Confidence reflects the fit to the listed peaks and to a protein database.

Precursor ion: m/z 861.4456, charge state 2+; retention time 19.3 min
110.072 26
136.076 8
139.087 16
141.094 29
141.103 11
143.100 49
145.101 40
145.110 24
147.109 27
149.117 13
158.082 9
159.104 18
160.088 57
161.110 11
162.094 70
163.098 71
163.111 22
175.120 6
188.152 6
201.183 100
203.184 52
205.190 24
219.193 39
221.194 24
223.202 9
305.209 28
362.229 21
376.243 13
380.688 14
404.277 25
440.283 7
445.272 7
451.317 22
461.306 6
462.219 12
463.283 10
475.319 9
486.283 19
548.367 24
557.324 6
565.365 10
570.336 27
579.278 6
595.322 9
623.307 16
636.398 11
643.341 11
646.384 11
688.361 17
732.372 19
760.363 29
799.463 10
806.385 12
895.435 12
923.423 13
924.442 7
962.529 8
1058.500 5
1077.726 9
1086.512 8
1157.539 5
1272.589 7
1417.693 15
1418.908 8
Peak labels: 451.317 -> y1, 565.365 -> y2, 636.398 -> y3, 799.463 -> y4, 962.529 -> y5, 362.229 -> b1, 463.283 -> b2, 623.307 -> b3, 760.363 -> b4, 380.688 -> b4^2, 923.423 -> b5, 462.219 -> b5^2, 1086.512 -> b6, 1157.539 -> b7, 579.278 -> b7^2, 445.272 -> b2-H2O, 595.322 -> a3, 732.372 -> a4, 895.435 -> a5, 1058.500 -> a6, 110.072 -> imm(H), 136.076 -> imm(Y)
Matches: {"[+304.2054]-GTC[+57.0215]HYYANK[+304.2054]": "99%"}
Mods: an iTRAQ 8-plex tag on the N-terminus, carbamidomethylation on C3 and an iTRAQ 8-plex tag on K9 | Calculated mass: 1720.8816 Da | Precursor mass error: -2.9 ppm | Intensity explained: 22% | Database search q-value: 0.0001 | From protein: Collagen alpha-2(IV) chain (COL4A2, P08572) | Residues: 1663-1671 | Taxon: Homo sapiens | Order not fixed by the main ion series: none

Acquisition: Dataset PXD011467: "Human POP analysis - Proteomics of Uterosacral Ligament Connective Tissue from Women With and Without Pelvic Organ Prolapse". The sample is from Homo sapiens. Recorded for this sample: material: uterosacral ligament connective tissue. Protease: trypsin. Instrument = Q Exactive.